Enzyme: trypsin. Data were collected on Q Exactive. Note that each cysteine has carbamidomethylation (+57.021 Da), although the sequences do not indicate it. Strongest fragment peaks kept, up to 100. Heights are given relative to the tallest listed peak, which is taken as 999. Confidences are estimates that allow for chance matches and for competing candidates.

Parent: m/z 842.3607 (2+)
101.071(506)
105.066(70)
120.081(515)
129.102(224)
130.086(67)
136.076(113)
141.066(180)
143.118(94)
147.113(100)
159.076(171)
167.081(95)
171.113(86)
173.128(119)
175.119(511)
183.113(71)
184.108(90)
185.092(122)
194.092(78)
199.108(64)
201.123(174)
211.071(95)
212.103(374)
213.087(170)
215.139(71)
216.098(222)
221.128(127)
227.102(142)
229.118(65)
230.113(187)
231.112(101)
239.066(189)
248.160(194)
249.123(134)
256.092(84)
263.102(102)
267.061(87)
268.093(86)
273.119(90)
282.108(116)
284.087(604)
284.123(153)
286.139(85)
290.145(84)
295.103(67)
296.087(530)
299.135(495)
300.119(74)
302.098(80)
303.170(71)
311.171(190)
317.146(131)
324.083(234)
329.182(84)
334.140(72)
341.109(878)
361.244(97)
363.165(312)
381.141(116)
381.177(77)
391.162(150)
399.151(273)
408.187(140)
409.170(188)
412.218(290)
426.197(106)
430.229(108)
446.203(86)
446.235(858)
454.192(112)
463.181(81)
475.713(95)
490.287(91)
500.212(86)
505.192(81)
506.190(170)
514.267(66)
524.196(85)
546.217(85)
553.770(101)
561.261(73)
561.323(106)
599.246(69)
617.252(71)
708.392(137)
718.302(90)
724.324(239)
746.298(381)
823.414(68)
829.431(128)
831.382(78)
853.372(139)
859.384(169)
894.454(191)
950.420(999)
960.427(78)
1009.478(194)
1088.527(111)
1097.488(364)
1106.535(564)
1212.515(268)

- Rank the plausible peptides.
  GEDGLDFPEYDGVDR
Estimated probability: 98%

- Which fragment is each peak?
  175.119 (y1), 290.145 (y2), 446.235 (y4), 561.261 (y5), 724.324 (y6), 853.372 (y7), 950.420 (y8), 475.713 (y8++), 1097.488 (y9), 1212.515 (y10), 302.098 (b3), 273.119 (y2-NH3), 284.087 (b3-H2O), 341.109 (b4-H2O), 454.192 (b5-H2O), 159.076 (a2), 286.139 (int. DGL), 505.192 (int. PEYD), 120.081 (Imm-F), 136.076 (Imm-Y)

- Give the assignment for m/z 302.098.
  The peak at m/z 302.098 comes from b3, that is, the first 3 residues (GED), charge 1+.

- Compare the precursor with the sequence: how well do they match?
  Theoretical m/z = 842.3603, thus error = +0.5 ppm.

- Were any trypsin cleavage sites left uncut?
  Zero missed sites.